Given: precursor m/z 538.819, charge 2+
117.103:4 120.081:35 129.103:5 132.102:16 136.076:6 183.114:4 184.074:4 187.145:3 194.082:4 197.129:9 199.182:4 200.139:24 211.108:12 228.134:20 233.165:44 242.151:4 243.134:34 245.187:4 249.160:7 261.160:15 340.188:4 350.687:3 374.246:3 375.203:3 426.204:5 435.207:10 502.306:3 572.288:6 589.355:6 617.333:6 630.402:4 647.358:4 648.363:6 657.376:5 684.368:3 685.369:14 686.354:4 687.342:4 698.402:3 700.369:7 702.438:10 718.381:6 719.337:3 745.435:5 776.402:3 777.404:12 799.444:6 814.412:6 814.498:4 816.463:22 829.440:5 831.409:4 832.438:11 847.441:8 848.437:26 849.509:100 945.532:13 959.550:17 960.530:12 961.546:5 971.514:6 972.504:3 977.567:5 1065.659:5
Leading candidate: VQFLRLGML, very strong
Chemical formula: C50H85N13O11S | Intensity explained: 39% | Bonds covered: 6 of 8 | Measured neutral mass: 1075.623 Da | Residues whose order the peaks leave open: R5-G7
Ion assignments:
ion	m/z
imm(F)	120.081
y1	132.102
a2	200.139
b2-NH3	211.108
b2	228.134
b3	375.203
y5	589.355
y6	702.438
b7	814.498
y7	849.509
b8	945.532
y8-NH3	960.530
y8	977.567

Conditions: Sample from Homo sapiens. Sample conditions: material: primary tumor tissue (colon); clinical group: colorectal adenocarcinoma; extract: HLA class I peptides (W6/32 immunoprecipitation). No protease was added before measurement. For these measurements the instrument was Orbitrap Ascend.